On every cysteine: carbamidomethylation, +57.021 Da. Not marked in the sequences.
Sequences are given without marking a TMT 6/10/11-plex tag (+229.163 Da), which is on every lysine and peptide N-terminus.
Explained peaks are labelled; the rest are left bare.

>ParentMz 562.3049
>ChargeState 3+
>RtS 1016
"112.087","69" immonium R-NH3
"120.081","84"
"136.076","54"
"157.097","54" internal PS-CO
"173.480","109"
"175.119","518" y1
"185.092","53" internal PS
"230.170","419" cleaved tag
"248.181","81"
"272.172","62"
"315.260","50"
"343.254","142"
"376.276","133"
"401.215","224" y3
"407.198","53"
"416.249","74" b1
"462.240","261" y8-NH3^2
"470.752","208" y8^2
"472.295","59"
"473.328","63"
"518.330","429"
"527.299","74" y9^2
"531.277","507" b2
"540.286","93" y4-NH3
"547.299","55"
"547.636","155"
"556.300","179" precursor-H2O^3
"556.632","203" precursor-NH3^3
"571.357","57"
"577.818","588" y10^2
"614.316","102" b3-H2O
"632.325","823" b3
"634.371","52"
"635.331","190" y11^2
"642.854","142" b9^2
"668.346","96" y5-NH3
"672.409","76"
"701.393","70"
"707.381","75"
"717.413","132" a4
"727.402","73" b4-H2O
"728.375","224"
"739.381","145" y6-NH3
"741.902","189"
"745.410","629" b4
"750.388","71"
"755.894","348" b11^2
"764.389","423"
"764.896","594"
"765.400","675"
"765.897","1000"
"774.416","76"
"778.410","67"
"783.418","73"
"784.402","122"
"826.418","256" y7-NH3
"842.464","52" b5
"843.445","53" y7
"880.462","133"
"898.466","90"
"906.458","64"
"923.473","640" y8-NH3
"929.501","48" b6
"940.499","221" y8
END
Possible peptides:
1. WDTLPSAQRPER (confidence 99%)
Chemical formula: C71[13C]4H118N21[15N]O22
Monoisotopic mass: 1683.8896 Da
Error: +2.0 ppm
Backbone bonds with an ion: 8 of 11
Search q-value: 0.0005
From protein: 3-isopropylmalate dehydrogenase (CHLRE_07g325400v5, A8I7N8)
Protein positions: 119-130
Species: Chlamydomonas reinhardtii

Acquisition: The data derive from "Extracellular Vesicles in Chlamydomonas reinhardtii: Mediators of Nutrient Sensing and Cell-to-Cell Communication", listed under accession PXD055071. This sample is of Chlamydomonas reinhardtii origin. Sample conditions: material: extracellular vesicles from culture medium. Protease used: trypsin. For these measurements the instrument was Orbitrap Fusion and fragmentation was done by HCD.